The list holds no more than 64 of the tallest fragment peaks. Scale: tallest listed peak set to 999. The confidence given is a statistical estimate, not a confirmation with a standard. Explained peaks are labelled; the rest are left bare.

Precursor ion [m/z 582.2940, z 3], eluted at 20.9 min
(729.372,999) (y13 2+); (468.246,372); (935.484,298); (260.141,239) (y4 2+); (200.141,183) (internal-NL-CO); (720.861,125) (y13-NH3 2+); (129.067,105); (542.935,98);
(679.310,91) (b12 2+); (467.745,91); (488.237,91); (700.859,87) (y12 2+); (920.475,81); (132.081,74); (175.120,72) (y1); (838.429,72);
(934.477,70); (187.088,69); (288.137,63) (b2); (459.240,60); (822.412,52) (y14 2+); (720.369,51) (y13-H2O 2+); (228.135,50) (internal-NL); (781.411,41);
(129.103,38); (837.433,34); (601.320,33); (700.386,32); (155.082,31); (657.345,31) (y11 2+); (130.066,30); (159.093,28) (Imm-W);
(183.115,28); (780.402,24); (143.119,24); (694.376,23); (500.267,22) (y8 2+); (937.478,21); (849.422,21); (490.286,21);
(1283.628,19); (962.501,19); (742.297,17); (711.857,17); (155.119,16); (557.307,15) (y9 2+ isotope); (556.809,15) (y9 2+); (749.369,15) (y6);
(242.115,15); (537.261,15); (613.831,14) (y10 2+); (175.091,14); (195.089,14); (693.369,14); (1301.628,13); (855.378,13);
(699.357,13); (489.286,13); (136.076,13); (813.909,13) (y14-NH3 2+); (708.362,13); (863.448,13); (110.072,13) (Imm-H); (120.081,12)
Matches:
1. TWGSSNLHLTEMGRR, 0.99
PTMs: none
Elemental formula: C73H117N25O23S
Cleavages seen: 11 of 14

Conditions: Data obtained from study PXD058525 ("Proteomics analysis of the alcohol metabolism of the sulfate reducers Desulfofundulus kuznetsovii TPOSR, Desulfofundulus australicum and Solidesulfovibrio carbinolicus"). Label-free proteomics of sulfate-reducing bacteria grown on different alcohols as electron donors, with lactate as a non-alcohol control, to identify the alcohol dehydrogenases and aldehyde oxidoreductases used. Desulfofundulus kuznetsovii TPOSR was grown on methanol, ethanol, propanediols, butanol, pentanol and heptanol, with and without cobalt and vitamin B12. Desulfofundulus australicum and Solidesulfovibrio carbinolicus were grown on methanol, ethanol and lactate, in biological triplicates. Recorded for this sample: material: cells; genotype: wild type; treatment: electron donor: ethanol; dose: 20 mM; medium: sulfate basal medium with cobalt and vitamin B12; time: mid-exponential phase. Digested with trypsin. Instrument = Orbitrap Exploris 480; fragmentation = HCD.